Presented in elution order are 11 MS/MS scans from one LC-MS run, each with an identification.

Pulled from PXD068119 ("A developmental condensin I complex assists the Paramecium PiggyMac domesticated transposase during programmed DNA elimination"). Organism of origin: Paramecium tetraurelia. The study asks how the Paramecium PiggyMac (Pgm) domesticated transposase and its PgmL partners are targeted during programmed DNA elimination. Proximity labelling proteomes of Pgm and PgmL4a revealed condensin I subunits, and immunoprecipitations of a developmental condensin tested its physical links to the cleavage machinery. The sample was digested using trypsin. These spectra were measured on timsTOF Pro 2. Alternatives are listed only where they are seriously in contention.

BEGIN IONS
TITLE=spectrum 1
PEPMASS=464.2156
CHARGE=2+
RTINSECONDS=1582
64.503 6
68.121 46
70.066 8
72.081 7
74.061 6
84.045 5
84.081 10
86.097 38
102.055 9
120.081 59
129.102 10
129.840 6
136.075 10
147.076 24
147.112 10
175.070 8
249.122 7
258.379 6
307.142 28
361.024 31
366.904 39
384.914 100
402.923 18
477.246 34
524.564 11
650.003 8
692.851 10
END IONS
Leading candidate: SSFEGLC[+57.0215]K
Assignment confidence: 95%
Monoisotopic mass: 926.4168 Da
Bond coverage: 4 of 7
Annotation:
147.112	y1
307.142	y2
477.246	y4
175.070	b2
129.102	y1-H2O
147.076	a2
84.045	imm(E-H2O)
84.081	imm(K-NH3)
86.097	imm(L/I)
102.055	imm(E)
120.081	imm(F)

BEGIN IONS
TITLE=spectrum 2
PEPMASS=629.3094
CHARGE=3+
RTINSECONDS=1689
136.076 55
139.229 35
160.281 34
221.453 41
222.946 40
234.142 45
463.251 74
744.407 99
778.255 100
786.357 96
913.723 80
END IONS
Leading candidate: KVLQM[+15.9949]AGIQDC[+57.0215]YTQSK
Assignment confidence: 90%
Monoisotopic mass: 1884.9074 Da
Bond coverage: 4 of 15
Annotation:
234.142	y2
463.251	y4
786.357	y6
744.407	b7
136.076	imm(Y)

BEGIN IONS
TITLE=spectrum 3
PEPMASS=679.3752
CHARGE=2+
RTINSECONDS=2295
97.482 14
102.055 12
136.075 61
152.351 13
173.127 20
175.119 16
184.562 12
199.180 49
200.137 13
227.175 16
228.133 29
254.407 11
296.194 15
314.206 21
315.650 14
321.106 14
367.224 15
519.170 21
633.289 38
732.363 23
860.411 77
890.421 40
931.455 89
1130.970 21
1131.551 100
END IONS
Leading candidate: ILSIANQETVNR
Assignment confidence: 90%
Monoisotopic mass: 1356.7361 Da
Bond coverage: 5 of 11
Annotation:
175.119	y1
860.411	y7
931.455	y8
227.175	b2
314.206	b3
296.194	b3-H2O
199.180	a2
102.055	imm(E)

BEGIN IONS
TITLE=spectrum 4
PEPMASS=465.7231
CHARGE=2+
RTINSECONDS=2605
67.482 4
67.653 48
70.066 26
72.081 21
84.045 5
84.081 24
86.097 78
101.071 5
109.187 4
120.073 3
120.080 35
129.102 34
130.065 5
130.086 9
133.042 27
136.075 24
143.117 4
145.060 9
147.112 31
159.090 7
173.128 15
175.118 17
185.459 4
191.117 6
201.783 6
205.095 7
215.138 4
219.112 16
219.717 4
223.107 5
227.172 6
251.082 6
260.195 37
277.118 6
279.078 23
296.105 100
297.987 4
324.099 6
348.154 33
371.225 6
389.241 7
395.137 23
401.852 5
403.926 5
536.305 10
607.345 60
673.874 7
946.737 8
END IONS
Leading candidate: C[+57.0215]YAFELK
Assignment confidence: 95%
Monoisotopic mass: 929.4317 Da
Bond coverage: 5 of 6
Annotation:
147.112	y1
260.195	y2
389.241	y3
536.305	y4
607.345	y5
324.099	b2
395.137	b3
129.102	y1-H2O
130.086	y1-NH3
371.225	y3-H2O
133.042	a1
296.105	a2
191.117	int AF-CO
219.112	int AF
277.118	int FE
348.154	int AFE
84.045	imm(E-H2O)
84.081	imm(K-NH3)
86.097	imm(L/I)
120.080	imm(F)
136.075	imm(Y)

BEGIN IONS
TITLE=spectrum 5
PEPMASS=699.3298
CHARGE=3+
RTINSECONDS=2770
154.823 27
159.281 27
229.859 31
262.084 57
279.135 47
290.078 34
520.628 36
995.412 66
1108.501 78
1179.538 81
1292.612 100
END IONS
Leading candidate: TC[+57.0215]ENSLVLAIC[+57.0215]DKDTSNR
Assignment confidence: 90%
Monoisotopic mass: 2094.9674 Da
Bond coverage: 5 of 17
Annotation:
995.412	y8
1108.501	y9
1179.538	y10
1292.612	y11
262.084	b2
290.078	int C[+57.0215]E

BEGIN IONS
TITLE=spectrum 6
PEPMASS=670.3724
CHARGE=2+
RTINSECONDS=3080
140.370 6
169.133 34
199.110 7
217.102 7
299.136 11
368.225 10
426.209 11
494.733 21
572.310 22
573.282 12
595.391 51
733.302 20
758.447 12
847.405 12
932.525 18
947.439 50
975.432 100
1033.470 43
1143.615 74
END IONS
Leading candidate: PVPNSSYPIPLR
Assignment confidence: 90%
Monoisotopic mass: 1338.7296 Da
Bond coverage: 3 of 11
Annotation:
595.391	y5
932.525	y8
1143.615	y10
572.310	y10(2+)
368.225	y3-NH3
169.133	a2
299.136	int PNS

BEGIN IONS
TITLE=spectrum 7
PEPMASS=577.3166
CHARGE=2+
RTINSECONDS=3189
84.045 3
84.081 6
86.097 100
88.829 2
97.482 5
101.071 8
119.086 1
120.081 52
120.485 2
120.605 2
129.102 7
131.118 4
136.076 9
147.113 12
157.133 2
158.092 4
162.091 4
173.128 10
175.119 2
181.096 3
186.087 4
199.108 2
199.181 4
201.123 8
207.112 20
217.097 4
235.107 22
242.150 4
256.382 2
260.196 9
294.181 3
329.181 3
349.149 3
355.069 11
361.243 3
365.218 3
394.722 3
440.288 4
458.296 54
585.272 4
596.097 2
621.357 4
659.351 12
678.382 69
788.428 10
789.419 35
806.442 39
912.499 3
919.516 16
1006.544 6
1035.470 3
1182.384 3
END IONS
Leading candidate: FSIQGYPTIK
Assignment confidence: 99%
Monoisotopic mass: 1152.6179 Da
Bond coverage: 9 of 9
Annotation:
147.113	y1
260.196	y2
361.243	y3
458.296	y4
621.357	y5
678.382	y6
806.442	y7
919.516	y8
1006.544	y9
235.107	b2
129.102	y1-H2O
440.288	y4-H2O
788.428	y7-H2O
789.419	y7-NH3
394.722	y7-H2O(2+)
217.097	b2-H2O
207.112	a2
158.092	int QG-CO
173.128	int SI-CO
181.096	int PT-H2O
186.087	int QG
199.108	int PT
201.123	int SI
242.150	int IQ
329.181	int SIQ
349.149	int QGY
84.045	imm(Q-NH3)
84.081	imm(K-NH3)
86.097	imm(L/I)
101.071	imm(Q)
120.081	imm(F)
136.076	imm(Y)

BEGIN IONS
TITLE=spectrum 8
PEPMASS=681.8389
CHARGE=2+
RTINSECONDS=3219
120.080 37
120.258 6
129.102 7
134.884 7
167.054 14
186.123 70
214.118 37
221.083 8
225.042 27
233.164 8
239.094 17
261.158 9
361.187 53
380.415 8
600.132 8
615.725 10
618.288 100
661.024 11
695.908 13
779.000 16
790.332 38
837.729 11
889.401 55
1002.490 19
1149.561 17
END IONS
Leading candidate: NVFIVGDPDC[+57.0215]VK
Assignment confidence: 90%
Monoisotopic mass: 1361.6649 Da
Bond coverage: 5 of 11
Annotation:
618.288	y5
790.332	y7
889.401	y8
1002.490	y9
1149.561	y10
214.118	b2
361.187	b3
129.102	y1-H2O
186.123	a2
233.164	int FI-CO
261.158	int FI
120.080	imm(F)

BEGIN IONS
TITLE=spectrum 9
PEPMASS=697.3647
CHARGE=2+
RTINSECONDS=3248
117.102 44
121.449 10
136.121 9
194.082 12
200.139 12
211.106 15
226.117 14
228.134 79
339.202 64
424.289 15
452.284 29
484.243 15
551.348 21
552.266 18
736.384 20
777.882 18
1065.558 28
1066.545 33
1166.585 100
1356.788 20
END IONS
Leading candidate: VQTSEIAIFEEK
Assignment confidence: 90%
Monoisotopic mass: 1392.7137 Da
Bond coverage: 4 of 11
Annotation:
552.266	y4
736.384	y6
1065.558	y9
1166.585	y10
228.134	b2
211.106	b2-NH3
200.139	a2

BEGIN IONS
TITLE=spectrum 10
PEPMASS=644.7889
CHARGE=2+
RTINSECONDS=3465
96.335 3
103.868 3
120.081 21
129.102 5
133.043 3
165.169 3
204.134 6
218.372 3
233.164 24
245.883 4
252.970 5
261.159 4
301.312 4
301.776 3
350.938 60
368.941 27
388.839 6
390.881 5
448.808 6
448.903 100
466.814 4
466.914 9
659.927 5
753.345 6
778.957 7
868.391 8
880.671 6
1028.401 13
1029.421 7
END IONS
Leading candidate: LFC[+57.0215]DEC[+57.0215]FLGK
Assignment confidence: 90%
Monoisotopic mass: 1287.5628 Da
Bond coverage: 3 of 9
Annotation:
204.134	y2
868.391	y7
1028.401	y8
261.159	b2
129.102	y1-H2O
233.164	a2
120.081	imm(F)
133.043	imm(C(cam))

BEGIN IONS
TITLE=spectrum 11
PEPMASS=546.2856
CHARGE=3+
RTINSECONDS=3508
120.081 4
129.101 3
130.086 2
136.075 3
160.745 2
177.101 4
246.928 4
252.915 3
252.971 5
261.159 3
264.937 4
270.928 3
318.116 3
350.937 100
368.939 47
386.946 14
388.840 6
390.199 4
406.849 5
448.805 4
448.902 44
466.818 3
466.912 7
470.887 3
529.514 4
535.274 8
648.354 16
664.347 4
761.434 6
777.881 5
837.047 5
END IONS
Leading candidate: IFEATDQALLESTAK
Assignment confidence: 90%
Monoisotopic mass: 1635.8356 Da
Bond coverage: 5 of 14
Annotation:
535.274	y5
648.354	y6
761.434	y7
261.159	b2
390.199	b3
129.101	y1-H2O
130.086	y1-NH3
120.081	imm(F)